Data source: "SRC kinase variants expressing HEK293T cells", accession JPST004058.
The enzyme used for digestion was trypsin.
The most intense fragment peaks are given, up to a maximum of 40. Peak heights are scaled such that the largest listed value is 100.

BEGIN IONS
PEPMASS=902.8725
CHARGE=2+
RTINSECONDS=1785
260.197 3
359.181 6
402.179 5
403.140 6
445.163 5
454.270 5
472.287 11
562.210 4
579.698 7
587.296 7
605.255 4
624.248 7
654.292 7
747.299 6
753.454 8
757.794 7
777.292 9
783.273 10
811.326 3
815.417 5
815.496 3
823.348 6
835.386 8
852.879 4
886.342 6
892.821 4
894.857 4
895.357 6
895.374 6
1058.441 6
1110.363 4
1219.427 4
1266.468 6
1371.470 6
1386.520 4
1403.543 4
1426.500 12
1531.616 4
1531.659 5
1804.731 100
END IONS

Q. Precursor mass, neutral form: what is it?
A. Neutral mass = 2 × (m/z − 1.00728) = 1803.730 Da.

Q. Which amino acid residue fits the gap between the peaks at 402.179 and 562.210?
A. They sit 160.031 apart, and that matches cysteine (C) with carbamidomethylation (residue mass 160.031).

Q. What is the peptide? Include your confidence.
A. C(cam)IQC(cam)GQY(ph)LDDPDLK
Chance of being right: 99%
Close rivals: n/a

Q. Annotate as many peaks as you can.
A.
1804.731 → prec
587.296 → y5
757.794 → y12-NH3²⁺
747.299 → b6
1058.441 → y8
402.179 → b3
454.270 → y4-H2O
815.417 → y7
1386.520 → y11-NH3
1403.543 → y11
562.210 → b4
1531.616 → y12
260.197 → y2